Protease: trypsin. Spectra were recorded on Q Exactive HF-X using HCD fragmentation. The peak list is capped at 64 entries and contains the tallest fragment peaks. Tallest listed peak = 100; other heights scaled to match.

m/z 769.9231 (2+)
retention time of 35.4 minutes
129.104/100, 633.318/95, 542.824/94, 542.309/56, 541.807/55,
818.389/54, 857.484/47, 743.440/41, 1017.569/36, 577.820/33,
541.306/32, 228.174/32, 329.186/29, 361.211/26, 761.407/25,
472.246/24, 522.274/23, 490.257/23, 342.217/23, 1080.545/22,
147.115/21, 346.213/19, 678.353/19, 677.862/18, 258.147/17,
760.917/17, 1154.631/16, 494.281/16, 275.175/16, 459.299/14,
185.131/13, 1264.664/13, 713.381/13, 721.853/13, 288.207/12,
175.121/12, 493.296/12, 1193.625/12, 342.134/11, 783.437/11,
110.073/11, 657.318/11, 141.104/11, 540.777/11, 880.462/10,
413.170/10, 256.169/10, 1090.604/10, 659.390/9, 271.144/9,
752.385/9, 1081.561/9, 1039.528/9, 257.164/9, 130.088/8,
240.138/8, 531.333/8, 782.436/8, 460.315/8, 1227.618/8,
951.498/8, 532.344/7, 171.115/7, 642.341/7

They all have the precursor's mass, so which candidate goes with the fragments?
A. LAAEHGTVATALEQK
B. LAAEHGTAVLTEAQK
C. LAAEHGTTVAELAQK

C, which is LAAEHGTTVAELAQK. How many b and y ions does each candidate match? 13 for A, 14 for B and 19 for C.

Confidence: high, 99%
Labelled peaks:
y(1) 147.115
y(2) 275.175
y(3) 346.213
y(4) 459.299
y(10) 1017.569
y(11) 1154.631
y(11)++ 577.820
y(12)++ 642.341
y(13)++ 677.862
y(14)++ 713.381
b(2) 185.131
b(3) 256.169
b(5) 522.274
b(9) 880.462
b(10) 951.498
b(11) 1080.545
b(11)++ 540.777
b(12) 1193.625
b(13) 1264.664
y(1)-H2O 129.104
y(1)-NH3 130.088
y(2)-H2O 257.164
y(2)-NH3 258.147
y(3)-NH3 329.186
a(3) 228.174
a(5) 494.281
p-H2O++ 760.917
p-NH3++ 761.407
immonium H 110.073